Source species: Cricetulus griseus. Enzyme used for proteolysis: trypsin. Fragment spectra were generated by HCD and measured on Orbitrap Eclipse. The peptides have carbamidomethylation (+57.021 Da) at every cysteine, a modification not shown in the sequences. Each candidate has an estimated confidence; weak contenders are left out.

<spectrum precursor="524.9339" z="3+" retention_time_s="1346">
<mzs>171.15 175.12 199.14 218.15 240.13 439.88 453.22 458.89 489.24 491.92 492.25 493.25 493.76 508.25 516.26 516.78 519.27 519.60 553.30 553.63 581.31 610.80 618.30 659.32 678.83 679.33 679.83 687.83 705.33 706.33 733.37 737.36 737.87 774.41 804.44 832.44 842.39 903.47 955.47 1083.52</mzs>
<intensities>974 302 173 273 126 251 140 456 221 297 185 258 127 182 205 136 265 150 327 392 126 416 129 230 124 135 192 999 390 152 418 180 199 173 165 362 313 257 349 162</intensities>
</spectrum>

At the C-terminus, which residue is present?
That is arginine (R).

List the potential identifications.
- VVGPHQLHSEANER (prob. 0.99)

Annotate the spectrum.
175.12 (y1+); 489.24 (y4+); 842.39 (y7+); 955.47 (y8+); 1083.52 (y9+); 610.80 (y10++); 659.32 (y11++); 439.88 (y11+++); 687.83 (y12++); 737.36 (y13++); 199.14 (b2+); 678.83 (y12-H2O++); 679.33 (y12-NH3++); 171.15 (a2+); 679.83 (y12-NH3++ iso1)